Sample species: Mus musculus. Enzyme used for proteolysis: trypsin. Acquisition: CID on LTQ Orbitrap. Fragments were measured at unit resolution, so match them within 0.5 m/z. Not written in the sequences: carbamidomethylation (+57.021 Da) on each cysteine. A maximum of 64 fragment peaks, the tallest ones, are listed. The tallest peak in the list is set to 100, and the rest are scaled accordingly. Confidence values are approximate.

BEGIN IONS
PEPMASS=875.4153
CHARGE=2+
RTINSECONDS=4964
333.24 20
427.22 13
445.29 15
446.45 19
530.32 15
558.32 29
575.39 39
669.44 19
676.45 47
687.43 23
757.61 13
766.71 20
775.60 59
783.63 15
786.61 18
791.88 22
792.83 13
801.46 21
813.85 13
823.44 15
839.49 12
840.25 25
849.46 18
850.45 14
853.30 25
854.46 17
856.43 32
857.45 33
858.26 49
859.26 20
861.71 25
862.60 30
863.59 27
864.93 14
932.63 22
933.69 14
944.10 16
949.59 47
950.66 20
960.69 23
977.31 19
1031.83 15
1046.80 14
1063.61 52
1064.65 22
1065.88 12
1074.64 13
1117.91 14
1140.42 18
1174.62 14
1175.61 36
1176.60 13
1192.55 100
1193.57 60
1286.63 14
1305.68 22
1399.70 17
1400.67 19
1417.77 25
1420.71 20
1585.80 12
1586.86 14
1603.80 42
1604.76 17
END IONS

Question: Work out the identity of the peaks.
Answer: y2 333.24, y3 446.45, y4 575.39, y5 676.45, y6 862.60, y7 949.59, y8 1063.61, y9 1192.55, y10 1305.68, y11 1420.71, y12 2+ 775.60, b4 445.29, b5 558.32, b6 687.43, b7 801.46, b9 1074.64, b10 1175.61, b12 1417.77, b13 1603.80, y9-H2O 1174.62, b4-H2O 427.22, b6-H2O 669.44, b11-H2O 1286.63, b12-H2O 1399.70, b12-NH3 1400.67, b13-H2O 1585.80, b13-NH3 1586.86, a5 530.32, y7 isotope 950.66, y8 isotope 1064.65, b10 isotope 1176.60, y9 isotope 1193.57, b13 isotope 1604.76

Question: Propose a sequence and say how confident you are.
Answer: {"SIEDIENSWTELWK": 0.99}